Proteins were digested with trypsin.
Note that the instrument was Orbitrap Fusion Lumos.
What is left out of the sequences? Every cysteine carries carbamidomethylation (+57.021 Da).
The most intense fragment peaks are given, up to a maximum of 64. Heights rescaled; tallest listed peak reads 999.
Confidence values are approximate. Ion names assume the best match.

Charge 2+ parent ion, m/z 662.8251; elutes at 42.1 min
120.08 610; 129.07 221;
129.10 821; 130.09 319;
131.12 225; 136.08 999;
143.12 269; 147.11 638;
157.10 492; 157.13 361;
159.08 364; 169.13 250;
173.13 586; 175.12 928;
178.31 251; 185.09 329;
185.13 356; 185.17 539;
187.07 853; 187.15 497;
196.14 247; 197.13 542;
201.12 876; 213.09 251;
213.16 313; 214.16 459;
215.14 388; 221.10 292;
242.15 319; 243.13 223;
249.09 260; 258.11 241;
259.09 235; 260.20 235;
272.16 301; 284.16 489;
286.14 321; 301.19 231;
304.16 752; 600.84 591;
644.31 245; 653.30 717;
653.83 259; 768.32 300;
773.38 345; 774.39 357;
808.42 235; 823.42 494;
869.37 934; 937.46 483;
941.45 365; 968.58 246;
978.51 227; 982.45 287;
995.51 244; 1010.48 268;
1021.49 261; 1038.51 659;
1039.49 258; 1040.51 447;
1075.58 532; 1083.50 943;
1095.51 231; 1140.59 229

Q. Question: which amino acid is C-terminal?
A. Arginine, i.e. R.

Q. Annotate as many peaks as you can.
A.
175.12,y(1)
304.16,y(2)
653.30,y(5)
768.32,y(6)
869.37,y(7)
982.45,y(8)
1083.50,y(9)
242.15,b(2)
1021.49,b(9)
214.16,a(2)
653.83,precursor-H2O^2
136.08,imm. Y

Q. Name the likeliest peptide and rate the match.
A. QLTITDYADQ(deam)R 0.99

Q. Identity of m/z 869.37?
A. That peak, m/z 869.37, is y(7): the last 7 residues (TDYADQR), charge 1+.

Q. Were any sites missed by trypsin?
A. It has none.

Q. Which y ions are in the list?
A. y1, y2, y5, y6, y7, y8 and y9.

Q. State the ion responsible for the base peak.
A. The ion at m/z 136.08 is imm. Y, corresponding to the immonium ion of tyrosine.